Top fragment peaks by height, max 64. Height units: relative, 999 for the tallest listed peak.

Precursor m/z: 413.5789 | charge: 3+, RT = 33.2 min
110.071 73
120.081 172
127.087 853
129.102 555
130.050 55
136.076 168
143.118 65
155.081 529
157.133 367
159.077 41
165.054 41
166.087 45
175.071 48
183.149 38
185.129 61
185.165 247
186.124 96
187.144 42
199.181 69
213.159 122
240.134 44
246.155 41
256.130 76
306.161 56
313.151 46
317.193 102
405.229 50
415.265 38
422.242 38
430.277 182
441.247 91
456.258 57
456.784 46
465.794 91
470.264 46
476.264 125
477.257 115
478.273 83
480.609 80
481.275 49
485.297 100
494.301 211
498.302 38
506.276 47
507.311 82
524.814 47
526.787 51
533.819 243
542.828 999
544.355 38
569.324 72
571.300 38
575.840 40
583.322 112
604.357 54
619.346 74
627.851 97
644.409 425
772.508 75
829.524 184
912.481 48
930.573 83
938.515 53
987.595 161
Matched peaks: 246.155 y(2) +RA, 317.193 y(3) +A, 430.277 y(4) +L, 644.409 y(6) +TL, 772.508 y(7) +K, 829.524 y(8) +G, 415.265 y(8)++, 930.573 y(9) +T, 465.794 y(9)++, 987.595 y(10) +G, 494.301 y(10)++, 542.828 y(11)++ +P, 155.081 b(2) +GP, 405.229 b(9)++, 456.784 y(9)-H2O++, 485.297 y(10)-H2O++, 533.819 y(11)-H2O++, 127.087 a(2), 157.133 internal LA-CO, 159.077 internal GT, 185.129 internal LA, 186.124 internal GK, 256.130 internal PGT, 313.151 internal PGTG, 441.247 internal PGTGK
Sequences that fit:
#1 GPPGTGKTLLARA [low]
#2 GPPGTGKTLIARA [low]
I/L variants: identical fragment masses.

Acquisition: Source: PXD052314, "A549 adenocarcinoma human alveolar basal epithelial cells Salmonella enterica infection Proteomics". The study's record names Escherichia coli and Homo sapiens. Sample details: strain: A549; material: cells. The peptides went into the measurement without being digested by a protease. Mass spectrometer Orbitrap Exploris 480, fragmentation HCD.